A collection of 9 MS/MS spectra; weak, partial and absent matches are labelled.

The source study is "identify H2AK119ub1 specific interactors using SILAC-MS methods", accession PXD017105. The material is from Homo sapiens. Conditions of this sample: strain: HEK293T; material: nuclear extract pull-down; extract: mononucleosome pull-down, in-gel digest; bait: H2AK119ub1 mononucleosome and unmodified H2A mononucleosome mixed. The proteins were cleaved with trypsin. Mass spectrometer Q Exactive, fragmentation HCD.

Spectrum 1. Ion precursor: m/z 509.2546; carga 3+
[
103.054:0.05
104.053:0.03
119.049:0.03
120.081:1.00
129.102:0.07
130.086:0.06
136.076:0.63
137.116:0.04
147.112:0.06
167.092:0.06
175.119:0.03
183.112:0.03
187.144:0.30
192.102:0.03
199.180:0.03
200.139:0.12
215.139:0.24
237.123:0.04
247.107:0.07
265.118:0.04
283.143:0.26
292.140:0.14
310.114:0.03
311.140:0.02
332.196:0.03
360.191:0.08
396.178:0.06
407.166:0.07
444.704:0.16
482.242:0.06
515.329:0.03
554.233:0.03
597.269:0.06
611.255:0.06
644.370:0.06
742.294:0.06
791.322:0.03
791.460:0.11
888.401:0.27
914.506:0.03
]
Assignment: FYTLIPH(cam)DFGMK (75%)
Neutral mass: 1524.742 Da
Peak annotations:
y1	147.112
y4	482.242
y5	597.269
y6^2	396.178
y7	888.401
y7^2	444.704
b2	311.140
y1-18	129.102
y1-17	130.086
a2	283.143
int(TL-28)	187.144
int(TL)	215.139
int(YT-28)	237.123
int(YT-18)	247.107
int(YT)	265.118
int(PH(cam))	292.140
int(H(cam)D)	310.114
int(PH(cam)D)	407.166
int(PH(cam)DF)	554.233
int(PH(cam)DFG)	611.255
int(PH(cam)DFGM)	742.294
imm(M)	104.053
imm(F)	120.081
imm(Y)	136.076

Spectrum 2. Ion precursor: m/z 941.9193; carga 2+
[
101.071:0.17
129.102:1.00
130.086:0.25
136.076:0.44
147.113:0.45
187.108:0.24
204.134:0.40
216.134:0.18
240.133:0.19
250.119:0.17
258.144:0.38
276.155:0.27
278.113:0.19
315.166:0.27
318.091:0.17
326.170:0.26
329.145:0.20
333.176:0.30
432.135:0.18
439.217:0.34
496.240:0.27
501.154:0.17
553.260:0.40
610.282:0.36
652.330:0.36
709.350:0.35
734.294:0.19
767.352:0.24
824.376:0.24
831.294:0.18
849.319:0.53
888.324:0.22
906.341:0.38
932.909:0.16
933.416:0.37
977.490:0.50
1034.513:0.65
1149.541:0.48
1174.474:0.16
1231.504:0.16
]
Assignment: GGSDDSSKD(cam)PIDVNYEK (40%); or GGSDDSSKDPID(cam)VNYEK (25%); or GGSDDSSKDPIDVNYE(cam)K (5%)
Neutral mass: 1881.824 Da
Peak annotations for the first candidate:
y1	147.113
y2	276.155
y3	439.217
y4	553.260
y5	652.330
y6	767.352
y8	977.490
y9	1149.541
b5	432.135
b8	734.294
b9	906.341
b12	1231.504
y1-18	129.102
y1-17	130.086
y2-18	258.144
b6-18	501.154
b9-18	888.324
precursor-18^2	932.909
int(SK)	216.134
int(NY-28)	250.119
int(NY)	278.113
int(SDD)	318.091
int(PID)	326.170
int(DVN)	329.145
imm(Y)	136.076

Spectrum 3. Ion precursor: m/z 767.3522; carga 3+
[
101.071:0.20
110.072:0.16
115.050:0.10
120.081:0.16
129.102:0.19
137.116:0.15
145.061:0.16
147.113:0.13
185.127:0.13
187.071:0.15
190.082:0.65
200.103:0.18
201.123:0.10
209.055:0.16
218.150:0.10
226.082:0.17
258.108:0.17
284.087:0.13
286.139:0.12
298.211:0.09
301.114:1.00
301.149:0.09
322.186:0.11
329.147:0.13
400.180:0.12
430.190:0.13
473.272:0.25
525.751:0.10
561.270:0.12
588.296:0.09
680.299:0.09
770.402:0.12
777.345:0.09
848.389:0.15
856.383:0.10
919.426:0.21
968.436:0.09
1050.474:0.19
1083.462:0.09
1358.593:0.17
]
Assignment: (cam)-DQVTAQEIFQDNHEDGPTAK (20%); or D(cam)QVTAQEIFQDNHEDGPTAK (15%)
Neutral mass: 2299.035 Da
Peak annotations for the first candidate:
y1	147.113
y2	218.150
y5	473.272
y6	588.296
y9	968.436
y10	1083.462
y12	1358.593
b2	301.114
b3	400.180
y1-18	129.102
y2-17	201.123
y6-17^2	286.139
y15-17^2	856.383
b2-17	284.087
a1	145.061
int(AQ)	200.103
int(QE)	258.108
int(TAQ)	301.149
int(AQE)	329.147
int(TAQE)	430.190
imm(Q)	101.071
imm(H)	110.072
imm(F)	120.081

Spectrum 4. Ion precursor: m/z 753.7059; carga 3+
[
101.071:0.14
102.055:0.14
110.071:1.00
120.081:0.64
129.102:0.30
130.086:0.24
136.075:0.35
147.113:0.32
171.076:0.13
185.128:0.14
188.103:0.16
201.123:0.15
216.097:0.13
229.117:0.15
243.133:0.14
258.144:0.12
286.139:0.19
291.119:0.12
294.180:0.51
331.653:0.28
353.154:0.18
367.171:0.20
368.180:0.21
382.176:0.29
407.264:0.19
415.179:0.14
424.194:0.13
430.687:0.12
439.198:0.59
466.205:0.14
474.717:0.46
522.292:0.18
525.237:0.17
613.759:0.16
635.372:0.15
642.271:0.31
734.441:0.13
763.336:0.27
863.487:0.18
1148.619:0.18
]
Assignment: NTHATTHNAYD(cam)LEVIDIFK (70%)
Neutral mass: 2258.096 Da
Peak annotations:
y1	147.113
y2	294.180
y3	407.264
y4	522.292
y5	635.372
y6	734.441
y7	863.487
y9	1148.619
b2	216.097
b3	353.154
b4	424.194
b5	525.237
b7^2	382.176
b8^2	439.198
b9^2	474.717
b11^2	642.271
y1-18	129.102
y1-17	130.086
b8-17^2	430.687
b9-17^2	466.205
a2	188.103
int(EV-28)	201.123
int(EV)	229.117
int(LE)	243.133
int(D(cam)L-28)	258.144
int(D(cam)L)	286.139
int(D(cam)LE)	415.179
imm(E)	102.055
imm(H)	110.071
imm(F)	120.081
imm(Y)	136.075

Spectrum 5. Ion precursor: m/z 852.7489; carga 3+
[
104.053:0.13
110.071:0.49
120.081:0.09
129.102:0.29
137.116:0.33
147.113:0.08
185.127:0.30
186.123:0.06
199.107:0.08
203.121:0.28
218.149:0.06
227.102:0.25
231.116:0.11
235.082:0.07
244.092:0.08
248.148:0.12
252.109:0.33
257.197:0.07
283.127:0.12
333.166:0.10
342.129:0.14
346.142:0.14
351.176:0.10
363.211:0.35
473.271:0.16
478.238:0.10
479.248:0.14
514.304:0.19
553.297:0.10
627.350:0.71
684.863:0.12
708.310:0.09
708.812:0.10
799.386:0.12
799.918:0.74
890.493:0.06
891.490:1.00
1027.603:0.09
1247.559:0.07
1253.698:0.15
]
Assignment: KKDQVTAQEIFQDNH(cam)EDGPTAK (10%); or KKDQVTAQEIFQD(cam)NHEDGPTAK (10%); or KKDQVTAQEIFQDNHED(cam)GPTAK (10%); or KKDQVTAQEIFQDNHE(cam)DGPTAK (5%)
Neutral mass: 2555.225 Da
Peak annotations for the first candidate:
y1	147.113
y2	218.149
y5	473.271
y12^2	708.310
b2	257.197
b2^2	129.102
imm(H)	110.071
imm(F)	120.081
y12^2 iso1	708.812

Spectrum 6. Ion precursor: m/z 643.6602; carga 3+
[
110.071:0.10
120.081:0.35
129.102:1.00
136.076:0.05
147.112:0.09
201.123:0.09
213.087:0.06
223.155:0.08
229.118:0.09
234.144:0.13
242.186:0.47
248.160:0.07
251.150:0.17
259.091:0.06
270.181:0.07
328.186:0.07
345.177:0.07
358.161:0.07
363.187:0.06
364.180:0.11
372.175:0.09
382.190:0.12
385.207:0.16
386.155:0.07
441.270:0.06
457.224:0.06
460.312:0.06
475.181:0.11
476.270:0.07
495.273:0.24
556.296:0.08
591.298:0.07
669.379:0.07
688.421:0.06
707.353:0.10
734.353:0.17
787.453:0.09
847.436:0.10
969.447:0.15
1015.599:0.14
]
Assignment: HLMLPDFDLLE(me)DIESK (90%)
Mass error: -0.7 ppm
Neutral mass: 1927.959 Da
Peak annotations:
y1	147.112
y2	234.144
y3	363.187
y4	476.270
y5	591.298
y6	734.353
y7	847.436
b2	251.150
b3	382.190
b4	495.273
b6	707.353
b8	969.447
y1-18	129.102
y3-18	345.177
b3-18	364.180
a2	223.155
int(DL-28)	201.123
int(PD)	213.087
int(DL)	229.118
int(E(me)D)	259.091
int(DIE)	358.161
int(LE(me)D)	372.175
int(PDFD)	475.181
imm(H)	110.071
imm(F)	120.081

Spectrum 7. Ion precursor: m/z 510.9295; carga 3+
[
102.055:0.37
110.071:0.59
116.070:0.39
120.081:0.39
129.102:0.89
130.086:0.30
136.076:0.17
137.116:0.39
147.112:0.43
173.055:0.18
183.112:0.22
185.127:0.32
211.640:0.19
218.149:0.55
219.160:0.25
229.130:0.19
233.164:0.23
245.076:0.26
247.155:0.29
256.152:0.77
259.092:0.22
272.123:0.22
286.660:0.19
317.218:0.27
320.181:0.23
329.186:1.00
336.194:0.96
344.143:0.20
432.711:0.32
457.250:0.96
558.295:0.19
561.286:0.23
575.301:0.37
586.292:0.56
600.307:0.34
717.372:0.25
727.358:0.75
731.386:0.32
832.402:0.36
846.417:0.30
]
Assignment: RKGDEVDGVDE(me)VAK (40%); or RKGDE(me)VDGVDEVAK (25%); or RKGDEVD(me)GVDEVAK (10%); or RKGDEVDGVD(me)EVAK (10%)
Neutral mass: 1529.767 Da
Peak annotations for the first candidate:
y1	147.112
y2	218.149
y3	317.218
y5	575.301
y7	731.386
y8	846.417
b4	457.250
b4^2	229.130
b5	586.292
y1-18	129.102
y1-17	130.086
a5	558.295
int(VDG)	272.123
int(DEV)	344.143
imm(E)	102.055

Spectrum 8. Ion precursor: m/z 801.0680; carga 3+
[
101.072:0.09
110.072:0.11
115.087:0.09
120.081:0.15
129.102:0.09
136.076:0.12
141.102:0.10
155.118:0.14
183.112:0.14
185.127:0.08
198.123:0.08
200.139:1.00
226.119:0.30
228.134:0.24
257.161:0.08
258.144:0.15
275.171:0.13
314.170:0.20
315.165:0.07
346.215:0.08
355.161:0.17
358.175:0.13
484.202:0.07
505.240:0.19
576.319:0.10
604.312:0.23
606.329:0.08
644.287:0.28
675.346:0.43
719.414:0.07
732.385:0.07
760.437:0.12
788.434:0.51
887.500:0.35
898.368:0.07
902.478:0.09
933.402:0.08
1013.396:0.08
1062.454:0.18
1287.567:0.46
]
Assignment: NIPPYFVALVPQEEELD(cam)DQK (10%); or NIPPYFVALVPQEEELDD(cam)QK (10%); or NIPPYFVALVPQEEE(cam)LDDQK (10%); or NIPPYFVALVPQEE(cam)ELDDQK (10%)
Neutral mass: 2400.182 Da
Peak annotations for the first candidate:
y2	275.171
y7	933.402
y8	1062.454
y10	1287.567
y10^2	644.287
b2	228.134
b8	902.478
y1-18	129.102
y2-18	257.161
y2-17	258.144
a2	200.139
int(AL)	185.127
int(PQ-28)	198.123
int(PQ)	226.119
int(PQE)	355.161
int(PPY)	358.175
int(PQEE)	484.202
int(PPYF)	505.240
int(PPYFV)	604.312
int(PPYFVA)	675.346
imm(Q)	101.072
imm(F)	120.081
imm(Y)	136.076

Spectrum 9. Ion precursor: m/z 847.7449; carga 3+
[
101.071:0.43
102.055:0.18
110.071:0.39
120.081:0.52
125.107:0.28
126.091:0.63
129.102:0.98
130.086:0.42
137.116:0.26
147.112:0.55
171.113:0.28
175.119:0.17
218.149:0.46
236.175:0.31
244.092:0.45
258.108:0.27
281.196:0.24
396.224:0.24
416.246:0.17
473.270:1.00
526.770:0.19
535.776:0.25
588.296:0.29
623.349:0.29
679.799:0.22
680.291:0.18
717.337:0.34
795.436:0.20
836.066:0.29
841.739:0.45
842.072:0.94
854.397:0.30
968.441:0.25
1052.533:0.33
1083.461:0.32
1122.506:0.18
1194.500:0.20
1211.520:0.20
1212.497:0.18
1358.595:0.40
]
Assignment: (ac)-KKDQVTAQEIFQDNHEDGPTAK (45%); or KK(ac)DQVTAQEIFQDNHEDGPTAK (20%); or K(ac)KDQVTAQEIFQDNHEDGPTAK (20%)
Neutral mass: 2540.213 Da
Peak annotations for the first candidate:
y1	147.112
y2	218.149
y4	416.246
y5	473.270
y6	588.296
y7	717.337
y8	854.397
y9	968.441
y10	1083.461
y11	1211.520
y12	1358.595
y12^2	679.799
b1	171.113
b9^2	535.776
y1-18	129.102
y1-17	130.086
y11-17	1194.500
b2-18	281.196
b3-18	396.224
b5-18	623.349
b7-18	795.436
b9-18	1052.533
b9-18^2	526.770
precursor-18^3	841.739
precursor-17^3	842.072
int(DQ)	244.092
int(QE)	258.108
imm(Q)	101.071
imm(E)	102.055
imm(H)	110.071
imm(F)	120.081